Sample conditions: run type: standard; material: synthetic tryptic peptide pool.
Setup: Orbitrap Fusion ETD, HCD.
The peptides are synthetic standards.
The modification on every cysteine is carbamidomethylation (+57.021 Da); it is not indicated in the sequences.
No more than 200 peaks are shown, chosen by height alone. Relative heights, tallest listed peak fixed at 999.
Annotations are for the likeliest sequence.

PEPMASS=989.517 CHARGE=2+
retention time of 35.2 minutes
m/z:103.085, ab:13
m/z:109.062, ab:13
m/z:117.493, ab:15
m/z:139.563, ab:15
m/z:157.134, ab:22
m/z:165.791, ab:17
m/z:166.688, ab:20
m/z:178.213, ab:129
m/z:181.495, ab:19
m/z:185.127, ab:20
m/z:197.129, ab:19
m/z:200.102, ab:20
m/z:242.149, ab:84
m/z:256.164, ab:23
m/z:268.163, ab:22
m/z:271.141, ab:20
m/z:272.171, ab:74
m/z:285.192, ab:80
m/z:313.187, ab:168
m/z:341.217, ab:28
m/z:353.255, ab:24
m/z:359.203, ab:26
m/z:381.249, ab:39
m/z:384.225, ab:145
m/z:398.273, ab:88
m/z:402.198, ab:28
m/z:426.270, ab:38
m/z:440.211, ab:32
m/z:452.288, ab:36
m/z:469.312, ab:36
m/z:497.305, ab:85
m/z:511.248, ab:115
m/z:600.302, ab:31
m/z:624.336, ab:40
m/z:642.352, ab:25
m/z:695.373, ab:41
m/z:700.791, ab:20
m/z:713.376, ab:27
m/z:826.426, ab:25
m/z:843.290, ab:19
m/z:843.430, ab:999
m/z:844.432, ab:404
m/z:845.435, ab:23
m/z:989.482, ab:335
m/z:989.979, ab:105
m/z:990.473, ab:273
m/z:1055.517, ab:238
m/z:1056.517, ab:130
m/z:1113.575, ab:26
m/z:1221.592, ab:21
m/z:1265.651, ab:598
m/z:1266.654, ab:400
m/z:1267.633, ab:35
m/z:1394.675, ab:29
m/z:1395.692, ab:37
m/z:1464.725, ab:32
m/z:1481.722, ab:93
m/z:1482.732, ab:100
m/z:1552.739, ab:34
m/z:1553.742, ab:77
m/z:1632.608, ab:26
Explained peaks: y9 at 843.430; y13 at 1265.651; y9 M+1 at 844.432; y13 M+1 at 1266.654; y11 at 1055.517; b4 at 313.187; y11 M+1 at 1056.517; y15 M+1 at 1482.732; y15 at 1481.722; a5 at 398.273; b6 at 497.305; b3 at 242.149; a4 at 285.192; y2 at 272.171; b8-H2O at 695.373; b5 at 426.270; y14 M+1 at 1395.692; a6 at 469.312; y16 at 1552.739; y14 at 1394.675; b8 at 713.376; y3 at 359.203; internal-AAL at 256.164; y9 M+2 at 845.435; internal-AL-CO at 157.134; internal-AL at 185.127; internal-GAA at 200.102
Top hit: LGAALASEPLPDPGTGTASPR
Est. probability: 99%
Chemical formula: C85H140N24O30
Theoretical neutral mass: 1977.0167 Da
Matched intensity: 68%
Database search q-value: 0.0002
Peptide ends: one end was not made by the enzyme
Order not shown by the fragments: L1-A3, P9-L10, P11-D12, P13-A18, P20-R21